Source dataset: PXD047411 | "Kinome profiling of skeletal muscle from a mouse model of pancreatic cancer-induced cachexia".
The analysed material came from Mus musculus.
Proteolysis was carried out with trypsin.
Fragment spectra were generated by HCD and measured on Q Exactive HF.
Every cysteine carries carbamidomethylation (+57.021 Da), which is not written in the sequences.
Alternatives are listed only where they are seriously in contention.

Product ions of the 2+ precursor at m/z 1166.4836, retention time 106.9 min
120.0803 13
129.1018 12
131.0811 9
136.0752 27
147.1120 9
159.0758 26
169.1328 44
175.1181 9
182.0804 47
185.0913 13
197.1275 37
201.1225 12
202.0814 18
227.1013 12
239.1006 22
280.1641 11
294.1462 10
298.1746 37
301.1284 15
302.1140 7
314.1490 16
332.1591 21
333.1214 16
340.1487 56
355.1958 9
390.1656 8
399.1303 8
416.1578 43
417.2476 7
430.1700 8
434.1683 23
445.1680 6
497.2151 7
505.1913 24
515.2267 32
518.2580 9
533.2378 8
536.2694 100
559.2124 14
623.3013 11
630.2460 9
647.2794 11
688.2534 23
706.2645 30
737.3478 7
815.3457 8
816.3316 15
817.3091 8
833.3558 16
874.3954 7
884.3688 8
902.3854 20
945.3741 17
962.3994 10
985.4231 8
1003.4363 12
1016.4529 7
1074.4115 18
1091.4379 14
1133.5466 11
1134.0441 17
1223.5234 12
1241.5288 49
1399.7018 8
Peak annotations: {"y1 +Y": 182.0804, "y2 +G": 239.1006, "y3 +T": 340.1487, "y5 +PV": 536.2694, "y6 +S": 623.3013, "y8 +GG": 737.3478, "y12": 1241.5288, "b2 +NS": 202.0814, "b3 +M": 333.1214, "b4 +T": 434.1683, "b5 +V": 533.2378, "b6 +N": 647.2794, "b7 +W": 833.3558, "b8 +E": 962.3994, "b9 +E": 1091.4379, "y5-H2O": 518.2580, "y12-H2O": 1223.5234, "b4-H2O": 416.1578, "b5-H2O": 515.2267, "b7-H2O": 815.3457, "b7-NH3": 816.3316, "b8-NH3": 945.3741, "b9-NH3": 1074.4115, "internal TG-CO": 131.0811, "internal TG": 159.0758, "internal PV-CO": 169.1328, "internal SP": 185.0913, "internal PV": 197.1275, "internal TV": 201.1225, "internal EP": 227.1013, "internal PVT-H2O": 280.1641, "internal PVT": 298.1746, "internal NW": 301.1284, "internal PVTG": 355.1958, "internal PEY": 390.1656, "internal NWE": 430.1700, "internal WEE": 445.1680, "internal PEYD": 505.1913, "internal NWEE": 559.2124, "imm Y": 136.0752}
Call: NSMTVNWEEPEYDGGSPVTGY (prob. 99%)
Monoisotopic mass: 2330.9638 Da; Explained intensity: 75%; Backbone bonds with an ion: 14 of 20; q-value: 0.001; Taxon: Mus musculus; Cleavage: one end was not made by the enzyme; Order not fixed by the main ion series: N1-S2, P10-D13, P17-V18